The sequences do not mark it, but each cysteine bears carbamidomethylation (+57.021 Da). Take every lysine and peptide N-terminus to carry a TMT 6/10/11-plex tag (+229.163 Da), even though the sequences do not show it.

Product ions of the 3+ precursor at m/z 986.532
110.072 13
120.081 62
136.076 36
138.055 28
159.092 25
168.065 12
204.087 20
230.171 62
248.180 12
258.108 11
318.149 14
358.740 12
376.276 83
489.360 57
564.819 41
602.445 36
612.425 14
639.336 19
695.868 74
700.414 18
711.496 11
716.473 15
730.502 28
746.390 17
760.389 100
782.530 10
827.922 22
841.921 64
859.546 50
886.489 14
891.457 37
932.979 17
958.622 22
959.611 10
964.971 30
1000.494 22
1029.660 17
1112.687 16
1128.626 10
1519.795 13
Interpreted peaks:
* 120.08 = imm(F)
* 136.08 = imm(Y)
* 230.17 = cleaved tag
* 258.11 = int(EQ)
* 318.15 = int(VM[+15.9949]A)
* 358.74 = b2++
* 376.28 = y1
* 489.36 = y2
* 564.82 = b6++
* 602.45 = y3
* 695.87 = b8++
* 716.47 = b2
* 730.50 = y4
* 760.39 = b9++
* 841.92 = b10++
* 859.55 = y5
* 891.46 = b11++
* 958.62 = y6
* 964.97 = b12++
* 1000.49 = b13++
* 1029.66 = y7
* 1112.69 = y8-CH4SO
* 1128.63 = b6
Candidate: KEPAEDFDEYVM[+15.9949]AVEQIIK
Estimated confidence: 0.99
Molecular formula: C125[13C]12H216N25[15N]3O41S | Theoretical neutral mass: 2956.5712 Da | Intensity explained: 77% | Cleavages seen: 13 of 18 | Source protein: Complement C3 (C3, A0A8C0NYP3) | Position in protein: 1602-1620 | Taxon: Canis lupus | Precursor neutral mass: 2956.574 Da | Residues the ladder does not order: K1-E2, P3-D6, F7-D8

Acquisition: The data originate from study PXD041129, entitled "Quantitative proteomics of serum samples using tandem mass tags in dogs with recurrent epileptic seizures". Sample: Canis lupus. Recorded for this sample: material: serum. The enzyme used for digestion was trypsin. The peptides were measured on Q Exactive.